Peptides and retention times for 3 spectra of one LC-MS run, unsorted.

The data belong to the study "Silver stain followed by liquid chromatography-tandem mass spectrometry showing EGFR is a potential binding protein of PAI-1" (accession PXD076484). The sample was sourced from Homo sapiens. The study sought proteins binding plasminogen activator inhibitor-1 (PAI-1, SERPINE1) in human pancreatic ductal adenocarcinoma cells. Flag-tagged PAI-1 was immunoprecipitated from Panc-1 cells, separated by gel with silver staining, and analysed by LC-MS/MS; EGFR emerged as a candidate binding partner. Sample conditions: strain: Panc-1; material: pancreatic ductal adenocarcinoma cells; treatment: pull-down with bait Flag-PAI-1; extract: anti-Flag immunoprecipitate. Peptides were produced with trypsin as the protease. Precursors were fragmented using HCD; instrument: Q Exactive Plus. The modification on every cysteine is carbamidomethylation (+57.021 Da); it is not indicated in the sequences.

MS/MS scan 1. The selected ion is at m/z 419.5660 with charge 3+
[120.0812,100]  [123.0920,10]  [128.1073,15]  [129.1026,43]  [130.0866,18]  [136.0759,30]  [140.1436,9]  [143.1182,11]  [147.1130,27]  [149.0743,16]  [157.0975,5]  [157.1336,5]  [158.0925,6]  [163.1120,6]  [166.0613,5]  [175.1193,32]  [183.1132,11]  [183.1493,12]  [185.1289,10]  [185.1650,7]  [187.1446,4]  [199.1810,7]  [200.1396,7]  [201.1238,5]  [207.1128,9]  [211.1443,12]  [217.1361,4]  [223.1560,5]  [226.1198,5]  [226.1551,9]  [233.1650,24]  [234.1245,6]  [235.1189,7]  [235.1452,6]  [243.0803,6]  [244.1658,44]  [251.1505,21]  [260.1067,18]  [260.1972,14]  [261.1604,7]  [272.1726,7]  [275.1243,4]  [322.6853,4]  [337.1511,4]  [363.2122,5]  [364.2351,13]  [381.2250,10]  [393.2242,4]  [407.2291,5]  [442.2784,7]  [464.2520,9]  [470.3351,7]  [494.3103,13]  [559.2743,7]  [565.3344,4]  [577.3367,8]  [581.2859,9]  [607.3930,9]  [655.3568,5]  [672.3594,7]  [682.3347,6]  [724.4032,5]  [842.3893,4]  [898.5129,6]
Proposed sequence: MQVGSFILHPK (near certain)
Identified fragments:
[120.0812,100] [imm. F]  [123.0920,10] [unknown]  [128.1073,15] [unknown]  [129.1026,43] [y(1)-H2O]  [130.0866,18] [y(1)-NH3]  [136.0759,30] [unknown]  [140.1436,9] [unknown]  [143.1182,11] [unknown]  [147.1130,27] [y(1)]  [149.0743,16] [unknown]  [157.0975,5] [unknown]  [157.1336,5] [unknown]  [158.0925,6] [unknown]  [163.1120,6] [unknown]  [166.0613,5] [unknown]  [175.1193,32] [unknown]  [183.1132,11] [unknown]  [183.1493,12] [unknown]  [185.1289,10] [unknown]  [185.1650,7] [unknown]  [187.1446,4] [unknown]  [199.1810,7] [unknown]  [200.1396,7] [unknown]  [201.1238,5] [unknown]  [207.1128,9] [unknown]  [211.1443,12] [unknown]  [217.1361,4] [unknown]  [223.1560,5] [unknown]  [226.1198,5] [unknown]  [226.1551,9] [y(2)-H2O]  [233.1650,24] [unknown]  [234.1245,6] [unknown]  [235.1189,7] [unknown]  [235.1452,6] [unknown]  [243.0803,6] [b(2)-NH3]  [244.1658,44] [y(2)]  [251.1505,21] [unknown]  [260.1067,18] [b(2)]  [260.1972,14] [unknown]  [261.1604,7] [unknown]  [272.1726,7] [unknown]  [275.1243,4] [unknown]  [322.6853,4] [unknown]  [337.1511,4] [unknown]  [363.2122,5] [y(3)-H2O]  [364.2351,13] [internal-ILH]  [381.2250,10] [y(3)]  [393.2242,4] [unknown]  [407.2291,5] [unknown]  [442.2784,7] [unknown]  [464.2520,9] [unknown]  [470.3351,7] [unknown]  [494.3103,13] [y(4)]  [559.2743,7] [unknown]  [565.3344,4] [unknown]  [577.3367,8] [unknown]  [581.2859,9] [unknown]  [607.3930,9] [y(5)]  [655.3568,5] [unknown]  [672.3594,7] [unknown]  [682.3347,6] [unknown]  [724.4032,5] [unknown]  [842.3893,4] [unknown]  [898.5129,6] [y(8)]
Eluted at 18.7 min

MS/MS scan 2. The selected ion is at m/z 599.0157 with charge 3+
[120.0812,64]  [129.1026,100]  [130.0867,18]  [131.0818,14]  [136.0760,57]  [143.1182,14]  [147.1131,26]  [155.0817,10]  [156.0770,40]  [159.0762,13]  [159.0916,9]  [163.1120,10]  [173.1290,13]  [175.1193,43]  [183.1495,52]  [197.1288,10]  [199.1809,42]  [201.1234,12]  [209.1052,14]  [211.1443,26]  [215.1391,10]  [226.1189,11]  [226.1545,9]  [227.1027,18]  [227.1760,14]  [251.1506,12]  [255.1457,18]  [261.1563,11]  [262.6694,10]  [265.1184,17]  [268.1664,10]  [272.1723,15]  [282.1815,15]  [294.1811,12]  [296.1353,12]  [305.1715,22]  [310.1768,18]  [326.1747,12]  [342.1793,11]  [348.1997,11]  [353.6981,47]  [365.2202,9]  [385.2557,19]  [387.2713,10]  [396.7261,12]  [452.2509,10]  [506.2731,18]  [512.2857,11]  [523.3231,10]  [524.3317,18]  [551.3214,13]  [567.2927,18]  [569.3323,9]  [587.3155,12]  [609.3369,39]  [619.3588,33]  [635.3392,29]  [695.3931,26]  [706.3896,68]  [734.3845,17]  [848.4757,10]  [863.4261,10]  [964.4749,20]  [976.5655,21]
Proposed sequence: KPPMLQPLALPPGLSVH (near certain)
Identified fragments:
[120.0812,64] [unknown]  [129.1026,100] [unknown]  [130.0867,18] [unknown]  [131.0818,14] [unknown]  [136.0760,57] [unknown]  [143.1182,14] [unknown]  [147.1131,26] [unknown]  [155.0817,10] [unknown]  [156.0770,40] [y(1)]  [159.0762,13] [unknown]  [159.0916,9] [unknown]  [163.1120,10] [unknown]  [173.1290,13] [unknown]  [175.1193,43] [unknown]  [183.1495,52] [unknown]  [197.1288,10] [unknown]  [199.1809,42] [unknown]  [201.1234,12] [unknown]  [209.1052,14] [unknown]  [211.1443,26] [unknown]  [215.1391,10] [unknown]  [226.1189,11] [unknown]  [226.1545,9] [b(2)]  [227.1027,18] [unknown]  [227.1760,14] [unknown]  [251.1506,12] [unknown]  [255.1457,18] [y(2)]  [261.1563,11] [unknown]  [262.6694,10] [unknown]  [265.1184,17] [unknown]  [268.1664,10] [internal-PGL]  [272.1723,15] [unknown]  [282.1815,15] [internal-PLA]  [294.1811,12] [unknown]  [296.1353,12] [unknown]  [305.1715,22] [y(6)++]  [310.1768,18] [unknown]  [326.1747,12] [unknown]  [342.1793,11] [y(3)]  [348.1997,11] [b(6)++]  [353.6981,47] [y(7)++]  [365.2202,9] [internal-LPPG]  [385.2557,19] [unknown]  [387.2713,10] [unknown]  [396.7261,12] [b(7)++]  [452.2509,10] [internal-PPGLS]  [506.2731,18] [unknown]  [512.2857,11] [y(5)]  [523.3231,10] [unknown]  [524.3317,18] [unknown]  [551.3214,13] [internal-PPGLSV]  [567.2927,18] [internal-PPMLQ]  [569.3323,9] [unknown]  [587.3155,12] [unknown]  [609.3369,39] [y(6)]  [619.3588,33] [unknown]  [635.3392,29] [unknown]  [695.3931,26] [b(6)]  [706.3896,68] [y(7)]  [734.3845,17] [unknown]  [848.4757,10] [unknown]  [863.4261,10] [unknown]  [964.4749,20] [unknown]  [976.5655,21] [b(9)]
Eluted at 26.7 min

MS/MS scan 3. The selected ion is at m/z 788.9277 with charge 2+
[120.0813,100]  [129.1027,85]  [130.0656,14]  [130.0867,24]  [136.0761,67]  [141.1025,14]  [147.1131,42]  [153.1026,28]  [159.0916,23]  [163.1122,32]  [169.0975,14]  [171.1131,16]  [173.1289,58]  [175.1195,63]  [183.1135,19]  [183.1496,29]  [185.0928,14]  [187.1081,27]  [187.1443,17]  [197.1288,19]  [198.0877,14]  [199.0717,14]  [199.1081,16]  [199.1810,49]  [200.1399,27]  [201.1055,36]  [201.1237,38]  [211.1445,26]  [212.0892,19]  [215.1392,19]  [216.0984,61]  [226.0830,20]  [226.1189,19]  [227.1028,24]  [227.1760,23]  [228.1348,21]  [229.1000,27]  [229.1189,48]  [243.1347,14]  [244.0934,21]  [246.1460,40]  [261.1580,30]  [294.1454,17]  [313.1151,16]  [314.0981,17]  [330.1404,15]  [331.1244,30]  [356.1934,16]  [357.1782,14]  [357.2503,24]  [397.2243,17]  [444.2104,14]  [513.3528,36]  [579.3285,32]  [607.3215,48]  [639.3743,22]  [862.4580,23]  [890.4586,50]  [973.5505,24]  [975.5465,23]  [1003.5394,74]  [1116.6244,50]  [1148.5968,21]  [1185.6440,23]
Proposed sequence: LLQDHPWLLSQNL (near certain)
Identified fragments:
[120.0813,100] [unknown]  [129.1027,85] [unknown]  [130.0656,14] [unknown]  [130.0867,24] [unknown]  [136.0761,67] [unknown]  [141.1025,14] [unknown]  [147.1131,42] [unknown]  [153.1026,28] [unknown]  [159.0916,23] [imm. W]  [163.1122,32] [unknown]  [169.0975,14] [unknown]  [171.1131,16] [unknown]  [173.1289,58] [unknown]  [175.1195,63] [unknown]  [183.1135,19] [unknown]  [183.1496,29] [unknown]  [185.0928,14] [unknown]  [187.1081,27] [unknown]  [187.1443,17] [unknown]  [197.1288,19] [unknown]  [198.0877,14] [unknown]  [199.0717,14] [unknown]  [199.1081,16] [unknown]  [199.1810,49] [a(2)]  [200.1399,27] [unknown]  [201.1055,36] [unknown]  [201.1237,38] [unknown]  [211.1445,26] [unknown]  [212.0892,19] [unknown]  [215.1392,19] [unknown]  [216.0984,61] [unknown]  [226.0830,20] [unknown]  [226.1189,19] [unknown]  [227.1028,24] [unknown]  [227.1760,23] [b(2)]  [228.1348,21] [y(2)-H2O]  [229.1000,27] [unknown]  [229.1189,48] [y(2)-NH3]  [243.1347,14] [unknown]  [244.0934,21] [unknown]  [246.1460,40] [y(2)]  [261.1580,30] [unknown]  [294.1454,17] [unknown]  [313.1151,16] [unknown]  [314.0981,17] [unknown]  [330.1404,15] [internal-SQN]  [331.1244,30] [unknown]  [356.1934,16] [y(3)-H2O]  [357.1782,14] [y(3)-NH3]  [357.2503,24] [unknown]  [397.2243,17] [internal-PWL]  [444.2104,14] [y(4)-NH3]  [513.3528,36] [unknown]  [579.3285,32] [a(5)]  [607.3215,48] [b(5)]  [639.3743,22] [unknown]  [862.4580,23] [a(7)]  [890.4586,50] [b(7)]  [973.5505,24] [unknown]  [975.5465,23] [a(8)]  [1003.5394,74] [b(8)]  [1116.6244,50] [b(9)]  [1148.5968,21] [unknown]  [1185.6440,23] [b(10)-H2O]
Eluted at 30.3 min